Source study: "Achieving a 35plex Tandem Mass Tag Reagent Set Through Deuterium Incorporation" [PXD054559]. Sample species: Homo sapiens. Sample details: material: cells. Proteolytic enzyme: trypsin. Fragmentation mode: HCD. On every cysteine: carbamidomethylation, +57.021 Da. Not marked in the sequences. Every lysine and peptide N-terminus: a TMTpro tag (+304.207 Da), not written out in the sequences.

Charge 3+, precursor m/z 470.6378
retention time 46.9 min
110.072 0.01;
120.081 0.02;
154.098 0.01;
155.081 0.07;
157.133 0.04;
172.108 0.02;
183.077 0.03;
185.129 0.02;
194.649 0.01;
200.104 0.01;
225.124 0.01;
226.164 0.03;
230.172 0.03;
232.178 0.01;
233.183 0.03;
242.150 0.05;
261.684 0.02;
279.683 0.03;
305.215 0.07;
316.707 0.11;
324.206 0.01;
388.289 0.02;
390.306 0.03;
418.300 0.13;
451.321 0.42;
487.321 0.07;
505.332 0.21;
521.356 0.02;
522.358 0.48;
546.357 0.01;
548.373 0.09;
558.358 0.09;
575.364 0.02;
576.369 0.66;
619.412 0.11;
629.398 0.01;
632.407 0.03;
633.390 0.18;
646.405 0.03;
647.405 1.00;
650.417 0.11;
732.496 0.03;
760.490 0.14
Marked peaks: y1 +K = 451.321 | y1++ = 226.164 | y2 +A = 522.358 | y2++ = 261.684 | y3 +Q = 650.417 | b1 +L = 418.300 | b2 +S = 505.332 | b3 +A = 576.369 | b4 +A = 647.405 | b5 +L = 760.490 | y3-H2O = 632.407 | y3-NH3 = 633.390 | b2-H2O = 487.321 | b3-H2O = 558.358 | b4-H2O = 629.398 | a1 = 390.306 | a3 = 548.373 | a4 = 619.412 | a5 = 732.496 | int(AL-CO) = 157.133 | int(QA-CO) = 172.108 | int(AL) = 185.129 | int(QA) = 200.104 | int(LQ) = 242.150 | cleaved tag = 305.215
Candidates:
  LSAALQAK (99%)
Calculated mass: 1408.8899 Da; Precursor error: +1.2 ppm; Matched intensity: 89%; Backbone bonds with an ion: 7 of 7; Neutral mass: 1408.892 Da